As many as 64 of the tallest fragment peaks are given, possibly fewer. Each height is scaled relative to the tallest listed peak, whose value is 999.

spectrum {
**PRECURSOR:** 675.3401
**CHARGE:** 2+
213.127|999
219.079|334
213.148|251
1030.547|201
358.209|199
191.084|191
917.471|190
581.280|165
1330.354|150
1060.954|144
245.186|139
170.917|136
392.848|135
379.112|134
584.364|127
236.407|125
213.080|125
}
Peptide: M(ox)ATLTSGGEKPNK (prob. 90%)
Theoretical neutral mass: 1348.6657 Da | Precursor error: -0.0 ppm | Bond coverage: 4 of 12 | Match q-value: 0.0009 | Protein: G patch domain-containing protein 4 (GPATCH4, Q5T3I0) | Protein positions: 112-124 | Order not shown by the fragments: M1-A2, T5-K10, P11-K13
Assignments: 358.209 (y3), 917.471 (y9), 1030.547 (y10), 219.079 (b2), 191.084 (a2)

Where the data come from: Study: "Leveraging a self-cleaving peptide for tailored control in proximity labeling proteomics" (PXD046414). Biological source: Homo sapiens. The sample: material: cells; extract: streptavidin pull-down of biotinylated proteins. Protease: trypsin. The data come from Q Exactive HF. Multiply charged fragments may be listed at their singly charged m/z, since the data were charge-deconvoluted.